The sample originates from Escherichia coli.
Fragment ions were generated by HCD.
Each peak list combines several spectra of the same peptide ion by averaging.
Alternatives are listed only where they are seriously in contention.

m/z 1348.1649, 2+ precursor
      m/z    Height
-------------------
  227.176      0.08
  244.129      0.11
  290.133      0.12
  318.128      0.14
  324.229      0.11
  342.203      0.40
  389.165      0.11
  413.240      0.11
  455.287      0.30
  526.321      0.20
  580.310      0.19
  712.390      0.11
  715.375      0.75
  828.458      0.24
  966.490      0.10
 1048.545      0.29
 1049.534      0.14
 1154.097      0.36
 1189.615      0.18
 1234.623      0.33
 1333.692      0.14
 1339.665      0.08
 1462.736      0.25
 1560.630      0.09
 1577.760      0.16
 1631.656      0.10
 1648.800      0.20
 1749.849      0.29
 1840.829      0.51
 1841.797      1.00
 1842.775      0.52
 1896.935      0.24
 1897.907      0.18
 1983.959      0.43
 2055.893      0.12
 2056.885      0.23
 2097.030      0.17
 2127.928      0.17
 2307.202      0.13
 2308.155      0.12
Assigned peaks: y6 = 715.375, y7 +L = 828.458, y9 +GY = 1048.545, y10 +W = 1234.623, y11 +V = 1333.692, y12 +E = 1462.736, y13 +D = 1577.760, y14 +A = 1648.800, y15 +T = 1749.849, y17 +SF = 1983.959, y18 +L = 2097.030, y20++ +PI = 1154.097, y21++ +A = 1189.615, b2 +WM = 318.128, b3 +A = 389.165, b6 +PIL = 712.390, a2 = 290.133, precursor-NH3++ = 1339.665, IL internal = 227.176, PIL internal = 324.229, y9 isotope = 1049.534
Peptide call: WMAPILSFTADEVWGYLPGEREK
P(correct): 0.99
Also possible: none close
PTMs: none | Elemental formula: C126H183N29O35S | Calculated monoisotopic mass: 2694.3152 Da | Bond coverage: 13 of 22 | Protein: Isoleucine--tRNA ligase (ileS, P00956) | Location: 762-784 | Organism: Escherichia coli | Order not shown by the fragments: W1-M2, P4-I5, S7-F8, G15-Y16, P18-K23